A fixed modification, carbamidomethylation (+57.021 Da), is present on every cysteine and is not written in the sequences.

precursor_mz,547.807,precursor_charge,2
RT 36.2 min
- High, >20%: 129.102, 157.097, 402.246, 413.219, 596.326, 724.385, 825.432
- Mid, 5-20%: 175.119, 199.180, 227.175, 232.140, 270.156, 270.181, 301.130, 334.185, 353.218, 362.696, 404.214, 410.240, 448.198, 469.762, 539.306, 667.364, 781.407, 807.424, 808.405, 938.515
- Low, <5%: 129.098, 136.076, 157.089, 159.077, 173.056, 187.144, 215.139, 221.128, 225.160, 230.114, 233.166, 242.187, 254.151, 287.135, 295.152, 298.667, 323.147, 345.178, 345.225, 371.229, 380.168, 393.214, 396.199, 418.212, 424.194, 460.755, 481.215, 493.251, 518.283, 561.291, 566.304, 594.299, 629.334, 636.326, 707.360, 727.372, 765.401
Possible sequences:
* (+43.01)-LITGAGHGIGR: 99%
Chemical formula: C46H79N17O14; Intensity explained: 82%; Bonds covered: 10 of 10; Neutral mass: 1093.599 Da
Labelled peaks: 825.432: y9, 724.385: y8, 157.097: b1, 129.102: a1, 413.219: y9++, 596.326: y6, 402.246: y4, 270.181: b2, 667.364: y7, 938.515: y10, 362.696: y8++, 539.306: y5, 469.762: y10++, 270.156: y5++, 175.119: y1, 232.140: y2, 334.185: y7++, 808.405: y9-NH3, 410.240: b4-H2O, 353.218: b3-H2O, 807.424: y9-H2O, 404.214: y9-H2O++, 159.077: TG internal, 215.139: IT internal, 187.144: IT-CO internal, 460.755: b10++, 323.147: GAGH internal, 242.187: a2, 371.229: b3, 230.114: TGA internal, 287.135: TGAG internal, 298.667: y6++, 345.225: y3, 707.360: y8-NH3

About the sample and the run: Organism: Homo sapiens. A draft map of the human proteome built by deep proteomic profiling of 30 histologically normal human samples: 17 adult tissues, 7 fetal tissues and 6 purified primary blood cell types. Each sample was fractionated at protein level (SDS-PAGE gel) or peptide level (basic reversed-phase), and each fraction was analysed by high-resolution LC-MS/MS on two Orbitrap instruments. Sample conditions: clinical group: histologically normal; time: adult; material: monocytes; extract: basic reversed-phase peptide fractionation; method: basic reversed-phase fractionation, LTQ Orbitrap Elite; fraction: 27. Frag. method: HCD.